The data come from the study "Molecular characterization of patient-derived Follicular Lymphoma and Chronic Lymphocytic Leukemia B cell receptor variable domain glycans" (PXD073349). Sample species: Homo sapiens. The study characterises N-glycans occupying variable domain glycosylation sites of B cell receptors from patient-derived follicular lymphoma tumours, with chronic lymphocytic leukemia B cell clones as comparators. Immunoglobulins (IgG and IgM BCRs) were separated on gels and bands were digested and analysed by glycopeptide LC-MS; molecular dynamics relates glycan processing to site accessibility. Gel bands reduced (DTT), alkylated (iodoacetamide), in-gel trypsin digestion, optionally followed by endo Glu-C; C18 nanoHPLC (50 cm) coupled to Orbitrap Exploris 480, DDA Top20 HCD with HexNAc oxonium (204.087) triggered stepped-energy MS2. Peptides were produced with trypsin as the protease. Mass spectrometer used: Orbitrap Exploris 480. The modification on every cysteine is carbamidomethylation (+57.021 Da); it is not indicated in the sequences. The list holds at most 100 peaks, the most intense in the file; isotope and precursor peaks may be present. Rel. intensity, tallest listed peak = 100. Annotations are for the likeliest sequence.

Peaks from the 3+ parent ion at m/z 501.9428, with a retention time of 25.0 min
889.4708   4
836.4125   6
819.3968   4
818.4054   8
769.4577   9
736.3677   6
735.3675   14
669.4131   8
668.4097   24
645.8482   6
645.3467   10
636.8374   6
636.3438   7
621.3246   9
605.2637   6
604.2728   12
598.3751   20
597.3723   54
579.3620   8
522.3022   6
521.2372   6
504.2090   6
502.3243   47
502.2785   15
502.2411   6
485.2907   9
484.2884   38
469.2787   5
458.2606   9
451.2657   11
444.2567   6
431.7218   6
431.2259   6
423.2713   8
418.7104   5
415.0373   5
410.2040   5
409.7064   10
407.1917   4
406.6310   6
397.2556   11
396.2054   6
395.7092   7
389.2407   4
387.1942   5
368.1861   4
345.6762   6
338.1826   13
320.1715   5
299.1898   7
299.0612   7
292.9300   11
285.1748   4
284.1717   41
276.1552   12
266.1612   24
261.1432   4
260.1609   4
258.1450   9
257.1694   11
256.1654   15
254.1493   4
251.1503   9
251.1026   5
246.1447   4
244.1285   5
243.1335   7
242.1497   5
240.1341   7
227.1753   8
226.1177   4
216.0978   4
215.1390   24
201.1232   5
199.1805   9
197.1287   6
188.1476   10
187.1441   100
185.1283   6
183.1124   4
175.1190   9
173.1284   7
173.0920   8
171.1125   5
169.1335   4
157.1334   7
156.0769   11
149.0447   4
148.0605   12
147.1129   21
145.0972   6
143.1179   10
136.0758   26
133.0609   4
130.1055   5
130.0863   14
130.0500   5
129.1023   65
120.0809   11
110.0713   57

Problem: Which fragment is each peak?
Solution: 147.11 is y(1) +K; 284.17 is y(2) +H; 397.26 is y(3) +L; 484.29 is y(4) +S; 597.37 is y(5) +L; 299.19 is y(5)^2+; 668.41 is y(6) +A; 769.46 is y(7) +T; 645.35 is y(11)^2+; 215.14 is b(2) +TL; 458.26 is b(4) +KD; 621.32 is b(5) +Y; 735.37 is b(6) +N; 368.19 is b(6)^2+; 836.41 is b(7) +T; 418.71 is b(7)^2+; 129.10 is y(1)-H2O; 130.09 is y(1)-NH3; 266.16 is y(2)-H2O; 579.36 is y(5)-H2O; 636.34 is y(11)-H2O^2+; 636.84 is y(11)-NH3^2+; 197.13 is b(2)-H2O; 818.41 is b(7)-H2O; 409.71 is b(7)-H2O^2+; 187.14 is a(2); 145.10 is internal TA-CO; 157.13 is internal AL-CO; 173.09 is internal TA; 173.13 is internal LS-CO; 183.11 is internal LS-H2O; 185.13 is internal AL; 201.12 is internal LS; 216.10 is internal NT; 244.13 is internal KD; 251.15 is internal LH; 320.17 is internal SLH-H2O; 338.18 is internal SLH; 407.19 is internal KDY; 451.27 is internal LSLH; 521.24 is internal KDYN; 110.07 is H immonium; 136.08 is Y immonium; 130.11 is y(1)-H2O M+1; 188.15 is a(2) M+1; 285.17 is y(2) M+1; 410.20 is b(7)-H2O^2+ M+1; 485.29 is y(4) M+1; 598.38 is y(5) M+1; 645.85 is y(11)^2+ M+1; 669.41 is y(6) M+1; 736.37 is b(6) M+1

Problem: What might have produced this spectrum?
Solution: TLKDYNTALSLHK [firm]

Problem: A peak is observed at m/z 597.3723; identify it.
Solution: m/z 597.3723, ion y(5), the last 5 residues (LSLHK), charge 1+.